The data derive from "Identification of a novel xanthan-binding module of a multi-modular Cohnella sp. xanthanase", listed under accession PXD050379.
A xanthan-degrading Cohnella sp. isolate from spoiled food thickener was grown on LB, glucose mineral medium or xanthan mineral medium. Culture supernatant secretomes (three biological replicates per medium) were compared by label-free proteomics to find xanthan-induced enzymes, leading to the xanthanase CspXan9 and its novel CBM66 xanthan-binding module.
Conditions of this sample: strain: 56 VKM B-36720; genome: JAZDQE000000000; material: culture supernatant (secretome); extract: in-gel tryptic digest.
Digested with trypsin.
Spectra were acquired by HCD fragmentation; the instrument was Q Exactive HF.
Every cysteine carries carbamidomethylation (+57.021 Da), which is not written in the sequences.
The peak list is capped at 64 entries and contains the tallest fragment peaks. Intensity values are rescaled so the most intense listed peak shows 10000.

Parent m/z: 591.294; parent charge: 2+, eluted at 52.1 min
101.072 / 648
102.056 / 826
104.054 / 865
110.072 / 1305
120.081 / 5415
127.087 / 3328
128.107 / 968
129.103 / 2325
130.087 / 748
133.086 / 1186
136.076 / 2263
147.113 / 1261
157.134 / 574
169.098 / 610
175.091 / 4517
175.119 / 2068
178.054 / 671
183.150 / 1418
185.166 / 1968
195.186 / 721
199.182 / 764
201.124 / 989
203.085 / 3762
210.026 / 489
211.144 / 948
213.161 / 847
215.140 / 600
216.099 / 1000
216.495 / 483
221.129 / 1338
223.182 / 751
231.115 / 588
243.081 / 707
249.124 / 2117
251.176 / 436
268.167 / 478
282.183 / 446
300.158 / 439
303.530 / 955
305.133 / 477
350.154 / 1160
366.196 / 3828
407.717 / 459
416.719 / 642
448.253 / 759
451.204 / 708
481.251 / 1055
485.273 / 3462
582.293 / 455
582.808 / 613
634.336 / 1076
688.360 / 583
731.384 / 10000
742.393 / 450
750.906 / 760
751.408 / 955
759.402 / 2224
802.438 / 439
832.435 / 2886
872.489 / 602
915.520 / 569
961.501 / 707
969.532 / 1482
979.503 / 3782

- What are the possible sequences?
  AMFTPWTTAR (prob. 99%)

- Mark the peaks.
  y1 (175.119); y4 (448.253); y5 (634.336); y6 (731.384); y6 2+ (366.196); y7 (832.435); y7 2+ (416.719); y8 (979.503); b2 (203.085); b3 (350.154); b4 (451.204); y7-H2O 2+ (407.717); y8-H2O (961.501); y8-H2O 2+ (481.251); a2 (175.091); prec-H2O 2+ (582.293); FT-CO internal (221.129); FT-H2O internal (231.115); FT internal (249.124); immonium M (104.054); immonium F (120.081)

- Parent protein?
  TIM barrel protein (KB449_13855, A0ABT6TGU1, Cohnella hashimotonis), residues 125 to 134.

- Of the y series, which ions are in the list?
  y1, y4, y5, y6, y7 and y8.

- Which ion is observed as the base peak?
  m/z 731.384 corresponds to y6, i.e. the last 6 residues (PWTTAR), charge 1+.